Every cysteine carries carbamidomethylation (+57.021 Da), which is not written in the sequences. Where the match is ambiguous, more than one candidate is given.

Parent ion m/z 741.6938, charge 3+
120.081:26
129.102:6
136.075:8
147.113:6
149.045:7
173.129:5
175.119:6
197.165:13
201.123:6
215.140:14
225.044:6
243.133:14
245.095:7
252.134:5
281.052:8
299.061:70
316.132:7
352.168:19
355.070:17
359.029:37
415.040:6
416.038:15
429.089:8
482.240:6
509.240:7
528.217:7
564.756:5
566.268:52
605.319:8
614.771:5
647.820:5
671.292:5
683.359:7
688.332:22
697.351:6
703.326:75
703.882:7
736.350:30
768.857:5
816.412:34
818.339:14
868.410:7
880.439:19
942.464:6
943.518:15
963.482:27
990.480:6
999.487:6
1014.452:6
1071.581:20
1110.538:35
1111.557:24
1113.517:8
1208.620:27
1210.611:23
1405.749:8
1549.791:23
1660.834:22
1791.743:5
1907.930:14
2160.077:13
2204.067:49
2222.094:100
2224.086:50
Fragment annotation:
mz,ion
703.326,y(6)
566.268,y(5)
1110.538,y(9)
816.412,y(7)
963.482,y(8)
120.081,immonium F
1549.791,y(14)
1660.834,y(15)-17
352.168,y(6)^2
818.339,b(8)
1907.930,y(17)
136.075,immonium Y
605.319,y(10)^2
1113.517,b(11)
1405.749,y(12)
509.240,y(4)
528.217,b(5)-18
245.095,b(2)
316.132,b(3)
1014.452,b(10)
482.240,y(8)^2
175.119,y(1)
252.134,b(3)-64
Match: M[+15.9949]PATEQGSPVVFFIHGGNYR
Certainty: 99%
PTMs: oxidation on M1 | Chemical formula: C100H147N27O29S | Error: +0.8 ppm | Share of listed intensity explained: 38% | Bond coverage: 12 of 19 | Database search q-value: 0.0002 | Measured neutral mass: 2222.060 Da | Order taken from the database: M1-P2, T4-Q6, G7-S8, P9-V10, G17-Y19

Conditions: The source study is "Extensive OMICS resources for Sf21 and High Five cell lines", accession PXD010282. Organisms in this study: Spodoptera frugiperda and Trichoplusia ni. Digestion of the proteins employed trypsin. Fragments with a clear isotope pattern were recalculated as singly charged ions.